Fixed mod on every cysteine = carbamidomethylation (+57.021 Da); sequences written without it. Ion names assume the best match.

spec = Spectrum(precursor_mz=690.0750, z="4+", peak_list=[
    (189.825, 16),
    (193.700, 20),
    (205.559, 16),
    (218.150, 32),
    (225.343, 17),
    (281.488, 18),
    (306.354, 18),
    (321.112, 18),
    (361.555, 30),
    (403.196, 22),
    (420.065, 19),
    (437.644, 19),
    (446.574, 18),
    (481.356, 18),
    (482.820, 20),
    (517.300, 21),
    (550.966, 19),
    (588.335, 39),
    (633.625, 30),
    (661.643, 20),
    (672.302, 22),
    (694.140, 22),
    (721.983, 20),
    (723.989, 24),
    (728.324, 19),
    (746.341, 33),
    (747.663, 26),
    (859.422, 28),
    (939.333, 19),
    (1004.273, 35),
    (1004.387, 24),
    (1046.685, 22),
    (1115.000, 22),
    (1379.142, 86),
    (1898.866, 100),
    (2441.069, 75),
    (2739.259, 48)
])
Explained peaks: y2 = 218.150 | y5 = 517.300 | y6 = 588.335 | y18 = 1898.866 | y18^3 = 633.625 | b6 = 746.341 | b7 = 859.422 | b19^3 = 723.989 | b20^3 = 747.663 | b22 = 2441.069 | b6-18 = 728.324 | prec^2 = 1379.142
Leading candidate: [+42.0106]-MDTDKLISEAESHFSQGNHAEAVAK
Confidence: high
Also possible: nothing close
Modified residues: acetylation on the N-terminus | Monoisotopic mass: 2756.2712 Da | Precursor mass error: -0.1 ppm | Backbone bonds with an ion: 6 of 24 | Protein: [PIN+] prion protein RNQ1 (RNQ1, P25367) | Residues: 1-25 | Species: Saccharomyces cerevisiae | Precursor neutral mass: 2756.271 Da | Stretches of unproven order: M1-L6, S8-H19, E21-A22, A24-K25

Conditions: Sample species: Saccharomyces cerevisiae. Digestion protease: trypsin. Analysis was carried out on Orbitrap Fusion Lumos. The software merged each recognised isotope cluster into one peak at charge 1.